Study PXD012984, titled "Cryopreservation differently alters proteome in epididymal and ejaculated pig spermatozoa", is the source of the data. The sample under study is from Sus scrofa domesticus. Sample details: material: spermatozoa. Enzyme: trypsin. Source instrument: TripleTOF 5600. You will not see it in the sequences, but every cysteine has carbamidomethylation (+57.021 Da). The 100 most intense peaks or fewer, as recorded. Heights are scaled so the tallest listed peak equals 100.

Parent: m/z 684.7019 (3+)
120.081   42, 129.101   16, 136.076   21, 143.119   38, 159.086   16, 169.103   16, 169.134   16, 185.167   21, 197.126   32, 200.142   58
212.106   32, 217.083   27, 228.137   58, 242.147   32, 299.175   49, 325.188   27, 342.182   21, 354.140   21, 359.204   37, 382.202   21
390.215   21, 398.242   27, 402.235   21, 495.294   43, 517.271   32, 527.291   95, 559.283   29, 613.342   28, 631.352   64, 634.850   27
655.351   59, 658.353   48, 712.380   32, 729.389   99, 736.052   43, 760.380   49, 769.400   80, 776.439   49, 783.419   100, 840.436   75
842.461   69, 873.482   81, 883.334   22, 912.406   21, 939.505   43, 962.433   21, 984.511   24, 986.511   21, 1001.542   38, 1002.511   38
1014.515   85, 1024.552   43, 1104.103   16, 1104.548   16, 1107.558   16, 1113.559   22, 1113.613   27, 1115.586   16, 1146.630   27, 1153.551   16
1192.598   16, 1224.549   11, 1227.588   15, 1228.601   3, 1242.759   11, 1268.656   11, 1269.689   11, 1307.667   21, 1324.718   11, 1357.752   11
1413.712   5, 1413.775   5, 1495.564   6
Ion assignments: y3+ at 359.204; y5+ at 527.291; y6+ at 655.351; y7+ at 783.419; y9+ at 1024.552; y12+ at 1413.712; b2+ at 228.137; b3+ at 299.175; b4+ at 398.242; b11+ at 1269.689; y3-NH3+ at 342.182; a2+ at 200.142
Proposed peptide: NLAVIQEIM(+15.99)QIQQPAPSR, 0.99
Modified residues: oxidation on M9
Chemical formula: C88H150N26O28S
Theoretical neutral mass: 2051.0834 Da
Explained intensity: 23%
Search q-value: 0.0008
Residues whose order the peaks leave open: N1-L2, I5-Q6, E7-M9, Q10-I11, P14-A15, P16-R18